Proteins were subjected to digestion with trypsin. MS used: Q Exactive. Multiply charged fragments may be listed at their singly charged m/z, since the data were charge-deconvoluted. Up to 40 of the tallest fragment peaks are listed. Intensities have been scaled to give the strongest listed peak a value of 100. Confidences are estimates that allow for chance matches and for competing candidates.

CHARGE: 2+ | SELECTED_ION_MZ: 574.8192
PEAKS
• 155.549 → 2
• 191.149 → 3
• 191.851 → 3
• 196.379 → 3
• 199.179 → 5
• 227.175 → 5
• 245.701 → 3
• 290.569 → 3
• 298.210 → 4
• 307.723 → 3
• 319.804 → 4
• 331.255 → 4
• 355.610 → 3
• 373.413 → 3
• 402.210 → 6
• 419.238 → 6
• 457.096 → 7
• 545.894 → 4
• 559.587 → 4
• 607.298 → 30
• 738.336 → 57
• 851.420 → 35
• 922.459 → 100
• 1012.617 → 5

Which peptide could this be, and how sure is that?
LLALMGMPFR [confident]

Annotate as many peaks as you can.
m/z 199.179: a2+
m/z 227.175: b2+
m/z 298.210: b3+
m/z 402.210: y3-NH3+
m/z 419.238: y3+
m/z 607.298: y5+
m/z 738.336: y6+
m/z 851.420: y7+
m/z 922.459: y8+

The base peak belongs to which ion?
The ion observed at m/z 922.459 is y8+. It represents the last 8 residues (ALMGMPFR), charge 1+.

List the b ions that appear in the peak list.
b2 and b3.